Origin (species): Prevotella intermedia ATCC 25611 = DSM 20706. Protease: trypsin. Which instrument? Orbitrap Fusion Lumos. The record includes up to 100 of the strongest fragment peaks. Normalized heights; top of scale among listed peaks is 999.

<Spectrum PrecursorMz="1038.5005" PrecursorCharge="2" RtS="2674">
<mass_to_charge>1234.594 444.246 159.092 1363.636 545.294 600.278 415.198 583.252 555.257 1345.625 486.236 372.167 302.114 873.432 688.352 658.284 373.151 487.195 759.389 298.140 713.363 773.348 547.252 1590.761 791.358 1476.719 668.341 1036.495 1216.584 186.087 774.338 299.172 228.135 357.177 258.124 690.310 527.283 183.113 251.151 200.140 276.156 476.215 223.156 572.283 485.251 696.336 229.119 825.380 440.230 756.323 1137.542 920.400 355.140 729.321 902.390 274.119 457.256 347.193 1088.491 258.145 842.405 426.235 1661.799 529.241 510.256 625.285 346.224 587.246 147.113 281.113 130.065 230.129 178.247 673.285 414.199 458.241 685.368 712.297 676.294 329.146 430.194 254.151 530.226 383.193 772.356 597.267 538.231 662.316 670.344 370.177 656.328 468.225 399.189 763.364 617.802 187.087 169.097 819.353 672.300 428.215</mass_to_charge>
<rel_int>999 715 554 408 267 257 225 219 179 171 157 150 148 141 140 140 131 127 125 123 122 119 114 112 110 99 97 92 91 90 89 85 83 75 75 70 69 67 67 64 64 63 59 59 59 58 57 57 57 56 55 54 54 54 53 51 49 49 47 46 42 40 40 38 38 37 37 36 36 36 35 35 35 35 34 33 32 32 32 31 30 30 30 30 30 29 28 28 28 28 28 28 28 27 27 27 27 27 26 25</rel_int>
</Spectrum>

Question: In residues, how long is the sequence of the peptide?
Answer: The peptide is 18 residues long.

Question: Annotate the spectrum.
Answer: 147.11 [y1], 159.09 [W immonium], 169.10 [int. PA], 186.09 [int. AN], 200.14 [int. NI-CO], 228.14 [int. NI], 229.12 [b2], 230.13 [int. WA-CO], 258.12 [int. WA], 258.15 [y2-H2O], 274.12 [int. DW-CO], 276.16 [y2], 298.14 [int. PAE], 299.17 [int. ANI], 302.11 [int. DW], 329.15 [int. NAE(+14.02)], 347.19 [y3], 357.18 [int. NIE], 372.17 [int. WAN], 373.15 [int. DWA], 399.19 [int. TPAE], 415.20 [b3], 426.24 [y4-H2O], 428.22 [int. ANIE], 430.19 [int. NAE(+14.02)T], 444.25 [y4], 458.24 [a4], 468.23 [b4-H2O], 476.22 [int. PTYN], 485.25 [int. WANI], 486.24 [b4], 487.20 [int. DWAN], 527.28 [y5-H2O], 545.29 [y5], 547.25 [int. PTYNA], 572.28 [a5], 583.25 [b5-NH3], 600.28 [b5], 617.80 [y11 2+], 670.34 [y6-H2O], 685.37 [a6], 688.35 [y6], 690.31 [int. PTYNAE(+14.02)], 696.34 [b6-NH3], 713.36 [b6], 759.39 [y7], 825.38 [b7-NH3], 842.41 [b7], 873.43 [y8], 1036.50 [y9], 1137.54 [y10], 1216.58 [y11-H2O], 1234.59 [y11], 1345.63 [y12-H2O], 1363.64 [y12], 1476.72 [y13], 1590.76 [y14], 1661.80 [y15]

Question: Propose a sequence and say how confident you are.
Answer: IDWANIEPTYNAE(+14.02)TPAEK (0.90)